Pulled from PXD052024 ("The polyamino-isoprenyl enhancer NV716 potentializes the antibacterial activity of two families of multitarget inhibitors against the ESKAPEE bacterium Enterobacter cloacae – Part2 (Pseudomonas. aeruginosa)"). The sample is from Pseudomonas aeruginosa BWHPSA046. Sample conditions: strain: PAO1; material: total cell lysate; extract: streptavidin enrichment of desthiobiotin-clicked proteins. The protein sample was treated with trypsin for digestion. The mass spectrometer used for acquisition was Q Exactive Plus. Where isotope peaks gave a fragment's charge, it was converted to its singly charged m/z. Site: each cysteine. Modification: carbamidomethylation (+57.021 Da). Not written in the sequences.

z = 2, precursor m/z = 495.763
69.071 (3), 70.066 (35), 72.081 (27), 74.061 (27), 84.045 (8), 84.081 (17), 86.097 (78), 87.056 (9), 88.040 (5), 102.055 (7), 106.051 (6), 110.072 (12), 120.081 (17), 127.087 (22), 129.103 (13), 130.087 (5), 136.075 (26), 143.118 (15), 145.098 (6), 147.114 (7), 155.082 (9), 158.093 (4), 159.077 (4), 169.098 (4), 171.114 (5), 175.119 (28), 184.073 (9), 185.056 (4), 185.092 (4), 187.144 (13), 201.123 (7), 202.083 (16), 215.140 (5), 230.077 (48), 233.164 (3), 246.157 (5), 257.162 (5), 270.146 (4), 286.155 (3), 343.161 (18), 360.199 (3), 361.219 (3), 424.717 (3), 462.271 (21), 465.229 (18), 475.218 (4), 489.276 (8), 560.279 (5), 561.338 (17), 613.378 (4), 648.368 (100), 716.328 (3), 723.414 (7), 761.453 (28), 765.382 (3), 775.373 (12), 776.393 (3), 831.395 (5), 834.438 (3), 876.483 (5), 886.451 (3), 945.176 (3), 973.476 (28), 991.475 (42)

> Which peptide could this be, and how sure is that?
NDISVTVSR - 99%

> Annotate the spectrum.
175.119 y1
361.219 y3
462.271 y4
561.338 y5
648.368 y6
761.453 y7
876.483 y8
230.077 b2
343.161 b3
158.093 y1-NH3
87.056 a1
202.083 a2
201.123 internal-IS
72.081 V immonium
74.061 T immonium
86.097 L/I immonium
88.040 D immonium

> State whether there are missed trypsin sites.
No site was missed.